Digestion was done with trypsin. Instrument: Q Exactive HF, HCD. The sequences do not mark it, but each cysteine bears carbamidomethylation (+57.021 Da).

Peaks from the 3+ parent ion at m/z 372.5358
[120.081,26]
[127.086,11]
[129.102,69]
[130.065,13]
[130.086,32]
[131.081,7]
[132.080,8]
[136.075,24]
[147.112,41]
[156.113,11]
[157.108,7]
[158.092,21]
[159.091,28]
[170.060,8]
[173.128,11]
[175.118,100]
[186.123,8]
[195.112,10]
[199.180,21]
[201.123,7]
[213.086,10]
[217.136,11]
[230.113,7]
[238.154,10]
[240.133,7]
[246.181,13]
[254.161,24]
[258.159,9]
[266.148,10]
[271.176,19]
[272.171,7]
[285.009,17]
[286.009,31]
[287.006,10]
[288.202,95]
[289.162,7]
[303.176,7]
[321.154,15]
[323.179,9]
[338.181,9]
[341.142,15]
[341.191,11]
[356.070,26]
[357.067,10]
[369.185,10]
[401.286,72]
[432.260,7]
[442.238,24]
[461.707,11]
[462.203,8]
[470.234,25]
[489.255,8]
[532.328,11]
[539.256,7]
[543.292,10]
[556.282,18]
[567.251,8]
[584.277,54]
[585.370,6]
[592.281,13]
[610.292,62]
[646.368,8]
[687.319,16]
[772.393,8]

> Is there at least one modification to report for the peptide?
Modifications to report: none.

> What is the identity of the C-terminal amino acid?
R, that is, arginine.

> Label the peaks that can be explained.
175.118 -> y1 +R, 288.202 -> y2 +I, 401.286 -> y3 +L, 532.328 -> y4 +M, 646.368 -> y5 +N, 254.161 -> b2 +RP, 341.191 -> b3 +S, 470.234 -> b4 +E, 584.277 -> b5 +N, 157.108 -> y1-H2O, 158.092 -> y1-NH3, 271.176 -> y2-NH3, 323.179 -> b3-H2O, 567.251 -> b5-NH3, 442.238 -> a4, 556.282 -> a5

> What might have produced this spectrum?
RPSENMLIR
P(correct): 99%

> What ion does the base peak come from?
The peak at m/z 175.118 is y1: the last residue (R), charge 1+.

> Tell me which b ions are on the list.
b2, b3, b4 and b5.

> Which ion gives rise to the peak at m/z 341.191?
The peak at m/z 341.191 belongs to b3, i.e. the first 3 residues (RPS), charge 1+.